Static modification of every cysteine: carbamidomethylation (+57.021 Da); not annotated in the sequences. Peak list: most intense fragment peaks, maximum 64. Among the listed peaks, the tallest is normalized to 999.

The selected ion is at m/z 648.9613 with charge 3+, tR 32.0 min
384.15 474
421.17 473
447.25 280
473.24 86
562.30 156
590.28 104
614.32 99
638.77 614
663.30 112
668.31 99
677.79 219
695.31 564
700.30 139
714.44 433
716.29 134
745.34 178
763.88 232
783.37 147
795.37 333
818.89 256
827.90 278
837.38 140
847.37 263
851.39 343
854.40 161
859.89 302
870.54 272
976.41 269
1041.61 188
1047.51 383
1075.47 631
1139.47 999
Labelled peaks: 700.30 = y5, 847.37 = y6, 976.41 = y7, 1139.47 = y8, 638.77 = y9(2+), 695.31 = y10(2+), 795.37 = y12(2+), 859.89 = y13(2+), 783.37 = y6-64, 1075.47 = y8-64, 827.90 = y13-64(2+), 851.39 = y13-17(2+)
Peptide candidates:
1. EPETVLHYEFM[Oxidation]QDYK [99%]
Mods: oxidation on M11 | Elemental formula: C88H125N19O29S | Calculated mass: 1943.8611 Da | Mass error: +0.5 ppm | Bonds covered: 8 of 14 | Precursor neutral mass: 1943.862 Da

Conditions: The sample is from Arabidopsis thaliana. The sample: strain: Col-0; time: 2.5 weeks growth; medium: soil, 16 hour photoperiod. Digestion enzyme: trypsin. Instrument | Q Exactive.